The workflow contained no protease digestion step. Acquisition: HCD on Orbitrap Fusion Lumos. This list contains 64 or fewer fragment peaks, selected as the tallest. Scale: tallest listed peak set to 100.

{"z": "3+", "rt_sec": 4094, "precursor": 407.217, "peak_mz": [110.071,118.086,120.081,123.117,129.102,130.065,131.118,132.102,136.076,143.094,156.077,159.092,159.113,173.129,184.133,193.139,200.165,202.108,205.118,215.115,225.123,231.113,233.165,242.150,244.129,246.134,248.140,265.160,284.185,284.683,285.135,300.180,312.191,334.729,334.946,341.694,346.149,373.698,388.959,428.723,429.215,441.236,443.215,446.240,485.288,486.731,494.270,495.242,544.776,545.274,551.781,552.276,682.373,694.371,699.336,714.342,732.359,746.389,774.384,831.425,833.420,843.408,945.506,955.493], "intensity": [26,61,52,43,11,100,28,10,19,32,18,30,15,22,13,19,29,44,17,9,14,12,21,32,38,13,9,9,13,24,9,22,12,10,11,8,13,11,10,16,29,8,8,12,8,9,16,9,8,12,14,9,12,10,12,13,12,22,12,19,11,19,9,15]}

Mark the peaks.
immonium H	110.071
y1	118.086
immonium F	120.081
immonium W	159.092
y2	205.118
b2-NH3	225.123
b2	242.150
b5²⁺	341.694
int(FHR)	441.236
y8-H2O²⁺	544.776
y8-NH3²⁺	545.274
b8²⁺	551.781
b5	682.373
y5	694.371
y6	831.425

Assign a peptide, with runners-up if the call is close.
1. LQFHRFWSV | 99%

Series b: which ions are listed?
b2, b5 and b8.